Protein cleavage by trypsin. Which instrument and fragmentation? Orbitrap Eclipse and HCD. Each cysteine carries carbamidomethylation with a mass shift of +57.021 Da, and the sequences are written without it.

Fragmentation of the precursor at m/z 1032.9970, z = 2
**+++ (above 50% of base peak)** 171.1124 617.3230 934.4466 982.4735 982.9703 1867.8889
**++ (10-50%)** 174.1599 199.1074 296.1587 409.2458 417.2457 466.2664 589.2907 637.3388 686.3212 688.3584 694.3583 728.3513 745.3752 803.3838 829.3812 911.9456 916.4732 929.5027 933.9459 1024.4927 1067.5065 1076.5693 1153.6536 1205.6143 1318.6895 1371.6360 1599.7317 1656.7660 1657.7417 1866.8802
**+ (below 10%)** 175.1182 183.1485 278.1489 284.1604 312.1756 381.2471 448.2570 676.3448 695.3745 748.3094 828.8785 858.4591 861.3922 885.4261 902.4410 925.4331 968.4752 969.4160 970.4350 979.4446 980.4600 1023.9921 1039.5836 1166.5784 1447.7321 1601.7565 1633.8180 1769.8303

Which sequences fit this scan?
TPPLGPMPNEDIDVGDLER, confident, 99%

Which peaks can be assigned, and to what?
171.1124 a2; 175.1182 y1; 199.1074 b2; 278.1489 b3-H2O; 296.1587 b3; 381.2471 a4; 409.2458 b4; 417.2457 y3; 448.2570 b5-H2O; 466.2664 b5; 589.2907 y5; 676.3448 b7-H2O; 686.3212 y12^2; 688.3584 y6; 694.3583 b7; 803.3838 y7; 828.8785 y15^2; 829.3812 y15^2+i; 885.4261 y16^2; 916.4732 y8; 925.4331 y17-NH3^2; 933.9459 y17^2; 934.4466 y17^2+i; 982.4735 y18^2; 982.9703 y18^2+i; 1023.9921 precursor-H2O^2; 1024.4927 precursor-NH3^2; 1371.6360 y12; 1599.7317 y14; 1656.7660 y15; 1769.8303 y16; 1866.8802 y17; 1867.8889 y17+i